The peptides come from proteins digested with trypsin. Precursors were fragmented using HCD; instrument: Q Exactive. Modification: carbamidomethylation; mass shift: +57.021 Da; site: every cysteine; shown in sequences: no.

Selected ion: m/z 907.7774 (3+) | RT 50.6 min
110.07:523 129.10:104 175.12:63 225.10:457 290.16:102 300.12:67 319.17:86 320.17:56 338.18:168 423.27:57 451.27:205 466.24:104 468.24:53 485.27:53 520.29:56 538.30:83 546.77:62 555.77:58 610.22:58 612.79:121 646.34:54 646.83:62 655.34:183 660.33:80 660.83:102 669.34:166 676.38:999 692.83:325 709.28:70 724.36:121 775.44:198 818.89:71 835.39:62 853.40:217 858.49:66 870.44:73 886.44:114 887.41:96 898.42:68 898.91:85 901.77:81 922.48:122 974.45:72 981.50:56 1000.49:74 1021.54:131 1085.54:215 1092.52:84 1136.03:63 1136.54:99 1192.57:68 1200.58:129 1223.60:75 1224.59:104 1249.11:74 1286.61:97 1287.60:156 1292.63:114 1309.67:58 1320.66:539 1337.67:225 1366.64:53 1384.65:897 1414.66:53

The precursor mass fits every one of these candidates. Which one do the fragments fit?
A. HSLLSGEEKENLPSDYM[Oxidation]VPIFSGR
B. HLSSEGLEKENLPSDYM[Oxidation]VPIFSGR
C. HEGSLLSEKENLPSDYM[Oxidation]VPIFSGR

(A)
How many b and y ions match? 28 for A, 24 for B and 22 for C.

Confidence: 0.99
Explained peaks:
110.07: H immonium
175.12: y1
225.10: b2
300.12: internal PSD
319.17: y3
320.17: b3-H2O
338.18: b3
423.27: a4
451.27: b4
466.24: y4
485.27: internal KENL
520.29: b5-H2O
538.30: b5
546.77: b10-H2O++
555.77: b10++
610.22: internal PSDYM[Oxidation]
612.79: b11++
660.33: b12-H2O++
660.83: b12-NH3++
669.34: b12++
676.38: y6
692.83: y12++
709.28: internal PSDYM[Oxidation]V
724.36: b7
775.44: y7
818.89: b15++
835.39: b8-H2O
853.40: b8
886.44: precursor-CH4SO+++
901.77: precursor-H2O+++
922.48: y8
981.50: b9
1021.54: y9-CH4SO
1085.54: y9
1092.52: y19++
1136.03: y20++
1136.54: y20++ 13C
1192.57: y21++
1223.60: y11-CH4SO
1224.59: b11
1249.11: y22++
1287.60: y11
1292.63: y23++
1309.67: a12
1320.66: y12-CH4SO
1337.67: b12
1366.64: y12-H2O
1384.65: y12